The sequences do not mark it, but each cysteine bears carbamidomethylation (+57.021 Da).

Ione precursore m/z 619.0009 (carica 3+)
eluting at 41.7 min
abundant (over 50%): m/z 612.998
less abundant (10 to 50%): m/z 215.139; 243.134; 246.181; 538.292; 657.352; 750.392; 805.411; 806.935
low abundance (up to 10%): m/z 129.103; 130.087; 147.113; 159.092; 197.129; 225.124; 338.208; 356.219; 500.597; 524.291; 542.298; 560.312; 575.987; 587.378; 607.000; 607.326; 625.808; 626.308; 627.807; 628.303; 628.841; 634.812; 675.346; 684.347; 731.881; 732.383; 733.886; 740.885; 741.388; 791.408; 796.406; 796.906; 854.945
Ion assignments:
147.113 → y1
246.181 → y2
587.378 → y5
560.312 → y9^2+
628.841 → y10^2+
657.352 → y11^2+
750.392 → y12^2+
500.597 → y12^3+
806.935 → y13^2+
538.292 → y13^3+
575.987 → y14^3+
243.134 → b2
356.219 → b3
542.298 → b4
634.812 → b10^2+
684.347 → b11^2+
740.885 → b12^2+
805.411 → b13^2+
854.945 → b14^2+
129.103 → y1-H2O
130.087 → y1-NH3
741.388 → y12-H2O^2+
225.124 → b2-H2O
338.208 → b3-H2O
524.291 → b4-H2O
625.808 → b10-H2O^2+
675.346 → b11-H2O^2+
731.881 → b12-H2O^2+
732.383 → b12-NH3^2+
796.406 → b13-H2O^2+
215.139 → a2
612.998 → precursor-H2O^3+
159.092 → imm(W)
626.308 → b10-H2O^2+ iso1
796.906 → b13-H2O^2+ iso1
Candidate: EILWGHRFNDVLEVK (confident)
Modifications: none
Elemental formula: C86H131N23O23
Precursor error: +1.1 ppm
Matched intensity: 97%
Bond coverage: 11 of 14
Measured neutral mass: 1853.981 Da

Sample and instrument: Conditions of this sample: run type: standard. Spectra were acquired by HCD fragmentation. Sample: chemically synthesised peptides.